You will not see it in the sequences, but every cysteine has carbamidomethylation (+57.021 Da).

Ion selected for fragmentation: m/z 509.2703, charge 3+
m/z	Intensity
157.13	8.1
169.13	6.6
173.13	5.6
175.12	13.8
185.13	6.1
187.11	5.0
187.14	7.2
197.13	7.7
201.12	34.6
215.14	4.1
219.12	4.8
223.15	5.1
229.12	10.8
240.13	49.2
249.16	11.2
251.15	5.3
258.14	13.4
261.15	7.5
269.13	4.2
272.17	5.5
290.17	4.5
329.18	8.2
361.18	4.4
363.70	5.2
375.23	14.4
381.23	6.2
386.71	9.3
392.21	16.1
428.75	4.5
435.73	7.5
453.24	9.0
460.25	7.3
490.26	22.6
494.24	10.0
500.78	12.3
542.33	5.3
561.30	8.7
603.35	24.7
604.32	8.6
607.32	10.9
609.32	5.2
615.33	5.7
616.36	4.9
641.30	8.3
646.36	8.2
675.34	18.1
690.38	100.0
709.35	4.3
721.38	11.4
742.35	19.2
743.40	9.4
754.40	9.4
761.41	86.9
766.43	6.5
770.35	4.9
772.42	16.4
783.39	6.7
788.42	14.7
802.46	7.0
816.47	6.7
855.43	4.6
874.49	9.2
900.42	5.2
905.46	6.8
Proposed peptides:
1) IDHQLFPATLENK: 99%
Modified residues: none; Calculated mass: 1524.7936 Da; Precursor error: -3.0 ppm; Share of listed intensity explained: 16%; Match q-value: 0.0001; Organism: Cricetulus griseus; Order not shown by the fragments: I1-D2, H3-Q4, P7-A8, T9-E11, N12-K13
Ion assignments: a2 201.12 | b2 229.12 | y2 261.15 | y6-H2O^2 329.18 | y7^2 386.71 | y8^2 460.25 | b4 494.24 | y5 604.32 | b5 607.32 | y7 772.42

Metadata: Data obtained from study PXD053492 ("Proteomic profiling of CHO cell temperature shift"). Taxonomy: Cricetulus griseus. Conditions of this sample: strain: CHO-K1 (monoclonal antibody producing); material: cells; medium: SFM-II; treatment: temperature shift to 31 °C. The peptides result from digestion with trypsin. Instrument: Orbitrap Eclipse, HCD.